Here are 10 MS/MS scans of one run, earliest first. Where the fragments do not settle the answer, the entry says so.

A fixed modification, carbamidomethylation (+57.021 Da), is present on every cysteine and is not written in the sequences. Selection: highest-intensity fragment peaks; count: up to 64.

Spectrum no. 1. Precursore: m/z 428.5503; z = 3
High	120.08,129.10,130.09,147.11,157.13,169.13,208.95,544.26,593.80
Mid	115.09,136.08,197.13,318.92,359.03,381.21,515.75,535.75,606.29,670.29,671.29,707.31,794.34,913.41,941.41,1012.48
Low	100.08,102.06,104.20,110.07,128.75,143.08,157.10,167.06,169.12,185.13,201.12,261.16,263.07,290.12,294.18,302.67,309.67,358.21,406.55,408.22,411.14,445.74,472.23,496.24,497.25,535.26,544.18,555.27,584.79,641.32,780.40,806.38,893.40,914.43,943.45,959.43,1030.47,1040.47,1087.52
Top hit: PVGSYQRDSFK (prob. 98%)
Cleavages seen: 9 of 10
Protein match: Proteasome subunit beta type-1 (PSMB1, P20618)
Position in protein: 154-164
What each peak is:
imm F	120.08
y1-H2O	129.10
y1-NH3	130.09
imm Y	136.08
y1	147.11
VG internal	157.10
a2	169.13
b2	197.13
y2	294.18
y3	381.21
y7++	472.23
y4	496.24
y8++	515.75
y9-H2O++	535.26
y9-NH3++	535.75
y9++	544.26
y10-H2O++	584.79
y10++	593.80
y6	780.40
y7	943.45
y8-H2O	1012.48
y9	1087.52

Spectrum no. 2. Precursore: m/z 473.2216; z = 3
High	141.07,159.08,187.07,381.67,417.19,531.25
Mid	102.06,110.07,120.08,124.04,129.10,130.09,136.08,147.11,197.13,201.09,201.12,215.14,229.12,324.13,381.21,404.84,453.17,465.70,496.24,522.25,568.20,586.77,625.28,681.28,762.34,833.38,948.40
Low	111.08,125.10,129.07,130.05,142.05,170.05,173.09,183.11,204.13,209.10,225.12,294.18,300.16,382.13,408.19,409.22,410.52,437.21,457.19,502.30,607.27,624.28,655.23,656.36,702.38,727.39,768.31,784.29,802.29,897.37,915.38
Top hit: [Acetyl]-KGEIDAHEDSFK (prob. 80%); K[Acetyl]GEIDAHEDSFK (prob. 10%)
Protein match: Spectrin alpha chain, non-erythrocytic 1 (SPTAN1, Q13813)
Position in protein: 407-418
What each peak is, taking the likeliest candidate:
imm E	102.06
imm H	110.07
imm F	120.08
y1-H2O	129.10
y1-NH3	130.09
y1	147.11
GE-CO internal	159.08
GE internal	187.07
ID-CO internal	201.12
AH internal	209.10
ID internal	229.12
y2	294.18
GEI internal	300.16
DAH internal	324.13
y3	381.21
y6++	381.67
HED internal	382.13
y7-H2O++	408.19
y7++	417.19
IDAH internal	437.21
DAHE internal	453.17
y8-H2O++	465.70
y4	496.24
y9-H2O++	522.25
y9++	531.25
y10-H2O++	586.77
y5-H2O	607.27
y11++	624.28
y5	625.28
y6	762.34
y7	833.38
y8	948.40

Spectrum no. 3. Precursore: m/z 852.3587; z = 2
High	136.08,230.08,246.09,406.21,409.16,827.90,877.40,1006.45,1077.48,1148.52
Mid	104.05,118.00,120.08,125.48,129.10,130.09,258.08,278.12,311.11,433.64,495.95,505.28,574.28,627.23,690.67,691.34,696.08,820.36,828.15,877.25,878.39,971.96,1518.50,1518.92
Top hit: MNYM[Oxidation]AAEGEGEVCVK (prob. 99%)
Cleavages seen: 9 of 14
Protein match: Long-chain-fatty-acid--CoA ligase 1 (ACSL1, P33121)
Position in protein: 497-511
What each peak is:
imm M	104.05
y1-H2O	129.10
y1-NH3	130.09
imm Y	136.08
b2	246.09
NY internal	278.12
YM[Oxidation] internal	311.11
y3	406.21
b3	409.16
y4	505.28
b5	627.23
y6	691.34
p-CH4SO++	820.36
y8	877.40
y9	1006.45
y10	1077.48
y11	1148.52

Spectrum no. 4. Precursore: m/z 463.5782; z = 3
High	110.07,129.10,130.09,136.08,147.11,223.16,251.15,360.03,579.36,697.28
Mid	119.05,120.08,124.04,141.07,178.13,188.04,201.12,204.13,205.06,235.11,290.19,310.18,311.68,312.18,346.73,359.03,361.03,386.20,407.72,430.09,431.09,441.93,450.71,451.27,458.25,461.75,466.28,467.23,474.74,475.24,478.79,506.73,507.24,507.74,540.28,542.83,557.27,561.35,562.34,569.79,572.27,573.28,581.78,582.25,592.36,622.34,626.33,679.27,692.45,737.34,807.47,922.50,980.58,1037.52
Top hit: HLTDDDLLRYK (prob. 99%)
Cleavages seen: 10 of 10
Protein match: 1,4-alpha-glucan-branching enzyme (GBE1, Q04446)
Position in protein: 568-578
What each peak is:
imm H	110.07
y1-H2O	129.10
y1-NH3	130.09
imm Y	136.08
y1	147.11
a2	223.16
b2	251.15
y4++	290.19
y2	310.18
y5++	346.73
y7++	461.75
y3	466.28
b4	467.23
b9++	540.28
y4-H2O	561.35
y4-NH3	562.34
y9++	569.79
y4	579.36
b5	582.25
y10++	626.33
b6-H2O	679.27
y5	692.45
b6	697.28
y6	807.47
y7	922.50
y8	1037.52

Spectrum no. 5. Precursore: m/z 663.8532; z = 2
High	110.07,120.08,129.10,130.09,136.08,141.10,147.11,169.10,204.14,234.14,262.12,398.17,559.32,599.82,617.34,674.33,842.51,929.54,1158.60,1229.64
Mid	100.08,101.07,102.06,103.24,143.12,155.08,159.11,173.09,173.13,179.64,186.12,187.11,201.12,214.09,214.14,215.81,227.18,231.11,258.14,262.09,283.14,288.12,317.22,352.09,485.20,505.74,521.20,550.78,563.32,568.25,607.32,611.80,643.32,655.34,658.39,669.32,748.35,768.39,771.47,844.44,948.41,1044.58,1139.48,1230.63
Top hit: PANDSALVNQLGK (prob. 99%)
Cleavages seen: 11 of 12
Protein match: NADPH--cytochrome P450 reductase (POR, P16435)
Position in protein: 324-336
What each peak is:
imm Q	101.07
y1-H2O	129.10
y1-NH3	130.09
a2	141.10
y1	147.11
b2	169.10
y2-H2O	186.12
y2-NH3	187.11
y2	204.14
b3	283.14
y3	317.22
b4	398.17
b5	485.20
y5	559.32
p-NH3++	655.34
y6	658.39
b7	669.32
b8	768.39
y7	771.47
y8	842.51
y9	929.54
y10	1044.58
y11	1158.60
y12	1229.64

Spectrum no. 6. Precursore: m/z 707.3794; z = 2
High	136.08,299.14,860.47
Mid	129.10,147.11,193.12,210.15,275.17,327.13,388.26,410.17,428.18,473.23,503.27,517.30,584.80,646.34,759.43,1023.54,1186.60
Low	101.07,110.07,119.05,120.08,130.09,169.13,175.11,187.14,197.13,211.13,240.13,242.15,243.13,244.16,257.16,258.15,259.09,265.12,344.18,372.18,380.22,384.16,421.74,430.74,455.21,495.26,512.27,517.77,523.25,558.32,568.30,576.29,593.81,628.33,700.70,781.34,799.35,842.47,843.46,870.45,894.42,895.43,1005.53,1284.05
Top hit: VKYYTLEEIQK (prob. 90%)
Cleavages seen: 9 of 10
Protein match: Cytochrome b5 (CYB5A, P00167)
Position in protein: 9-19
What each peak is:
imm Q	101.07
y1-H2O	129.10
y1-NH3	130.09
imm Y	136.08
y1	147.11
IQ internal	242.15
LE internal	243.13
y2-H2O	257.16
y2-NH3	258.15
EE internal	259.09
YT internal	265.12
y2	275.17
YY-CO internal	299.14
YY internal	327.13
TLE internal	344.18
LEE internal	372.18
y6++	380.22
y3	388.26
YYT-H2O internal	410.17
y7-H2O++	421.74
YYT internal	428.18
y7++	430.74
TLEE internal	473.23
y8-H2O++	503.27
y8++	512.27
y4	517.30
y9-H2O++	584.80
y9++	593.81
y5-H2O	628.33
y5	646.34
y6	759.43
y7-H2O	842.47
y7	860.47
y8-H2O	1005.53
y8	1023.54
y9	1186.60

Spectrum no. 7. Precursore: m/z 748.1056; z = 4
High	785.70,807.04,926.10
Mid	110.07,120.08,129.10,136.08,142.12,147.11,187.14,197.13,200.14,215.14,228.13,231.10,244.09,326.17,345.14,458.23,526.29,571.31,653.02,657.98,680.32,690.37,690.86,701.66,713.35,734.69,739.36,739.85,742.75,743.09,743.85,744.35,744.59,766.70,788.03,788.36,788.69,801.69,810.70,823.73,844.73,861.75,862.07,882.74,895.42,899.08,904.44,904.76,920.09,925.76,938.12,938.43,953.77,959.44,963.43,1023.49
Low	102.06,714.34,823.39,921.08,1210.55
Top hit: ITENIGCVMTGM[Oxidation]TADSRSQVQRARYE (prob. 50%); ITENIGCVM[Oxidation]TGMTADSRSQVQRARYE (prob. 35%)
Protein match: Proteasome subunit alpha type-6 (PSMA6, P60900)
Position in protein: 72-97
What each peak is, taking the likeliest candidate:
imm E	102.06
imm Y	136.08
a2	187.14
b2-H2O	197.13
NI-CO internal	200.14
b2	215.14
NI internal	228.13
TE internal	231.10
EN internal	244.09
b3-H2O	326.17
TEN internal	345.14
b4	458.23
b5	571.31
y17+++	657.98
y11++	690.37
y18+++	701.66
y19+++	734.69
y12-NH3++	739.36
p-NH3++++	743.85
y20+++	788.03
b7	788.36
y21+++	807.04
y22+++	844.73
y23+++	882.74
y24+++	925.76
y24+++ iso1	926.10
y25+++	959.44

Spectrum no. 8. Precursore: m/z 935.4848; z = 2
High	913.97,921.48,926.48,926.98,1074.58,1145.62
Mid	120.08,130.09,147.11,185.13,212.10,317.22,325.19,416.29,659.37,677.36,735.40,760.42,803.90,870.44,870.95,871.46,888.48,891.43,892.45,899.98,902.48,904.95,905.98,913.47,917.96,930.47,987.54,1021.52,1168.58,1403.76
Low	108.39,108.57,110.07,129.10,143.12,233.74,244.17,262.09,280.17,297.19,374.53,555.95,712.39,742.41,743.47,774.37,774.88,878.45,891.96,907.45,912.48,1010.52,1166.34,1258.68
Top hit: [Acetyl]-LMNPNIASVQTNEVGLK (prob. 90%)
Cleavages seen: 11 of 16
Protein match: Carbamoyl-phosphate synthase [ammonia], mitochondrial (CPS1, P31327)
Position in protein: 461-477
What each peak is:
y1-H2O	129.10
y1-NH3	130.09
y1	147.11
IA internal	185.13
NP internal	212.10
y3	317.22
PNI internal	325.19
y4	416.29
y6	659.37
y14++	735.40
y7-H2O	742.41
y7	760.42
y8-NH3	871.46
y8	888.48
p-H2O++	926.48
p-NH3++	926.98
y9	987.54
y10	1074.58
y11	1145.62
y12	1258.68

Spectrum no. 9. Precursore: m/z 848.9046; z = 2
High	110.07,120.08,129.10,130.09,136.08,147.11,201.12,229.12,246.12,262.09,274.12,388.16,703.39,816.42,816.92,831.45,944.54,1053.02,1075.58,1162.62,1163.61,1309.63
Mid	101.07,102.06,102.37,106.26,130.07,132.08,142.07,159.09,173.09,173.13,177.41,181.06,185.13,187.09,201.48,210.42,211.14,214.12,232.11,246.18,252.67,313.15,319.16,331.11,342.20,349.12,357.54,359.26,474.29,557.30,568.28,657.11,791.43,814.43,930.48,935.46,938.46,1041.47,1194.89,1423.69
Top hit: SWNM[Oxidation]SMLQTQDLVK (prob. 98%)
Cleavages seen: 11 of 13
Protein match: Delta(3,5)-Delta(2,4)-dienoyl-CoA isomerase, mitochondrial (ECH1, Q13011)
Position in protein: 296-309
What each peak is:
imm Q	101.07
y1-H2O	129.10
y1-NH3	130.09
y1	147.11
imm W	159.09
DL-CO internal	201.12
DL internal	229.12
a2	246.12
y2	246.18
NM[Oxidation] internal	262.09
b2	274.12
NM[Oxidation]S-H2O internal	331.11
NM[Oxidation]S internal	349.12
y3	359.26
b3	388.16
y4	474.29
y6	703.39
y7-NH3	814.43
y7	831.45
y8	944.54
y9	1075.58
y10	1162.62
y11	1309.63
y12	1423.69

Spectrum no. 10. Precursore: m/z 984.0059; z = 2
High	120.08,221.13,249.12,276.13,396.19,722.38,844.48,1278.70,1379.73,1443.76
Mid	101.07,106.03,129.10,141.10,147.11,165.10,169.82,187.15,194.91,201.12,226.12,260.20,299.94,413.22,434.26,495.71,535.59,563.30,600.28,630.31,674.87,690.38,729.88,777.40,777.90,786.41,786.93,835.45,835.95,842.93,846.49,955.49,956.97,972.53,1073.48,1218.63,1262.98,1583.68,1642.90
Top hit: TFFQPQM[Oxidation]VQPALESSLK (prob. 99%)
Cleavages seen: 10 of 16
Protein match: Aldo-keto reductase family 1 member C4 (AKR1C4, P17516)
Position in protein: 88-104
What each peak is:
imm Q	101.07
imm F	120.08
y1-H2O	129.10
y1	147.11
SL internal	201.12
a2	221.13
QP internal	226.12
b2	249.12
y2	260.20
FQ internal	276.13
b3	396.19
y4	434.26
y5	563.30
PQM[Oxidation]VQ internal	600.28
y13-CH4SO++	690.38
y13++	722.38
y14-H2O++	777.40
y14-NH3++	777.90
y14++	786.41
y8	844.48
y9	972.53
y11	1218.63
y13	1443.76

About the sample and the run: Biological source: Homo sapiens. Sample details: method: Q Exactive, LC-MS/MS. The fragmentation method was HCD.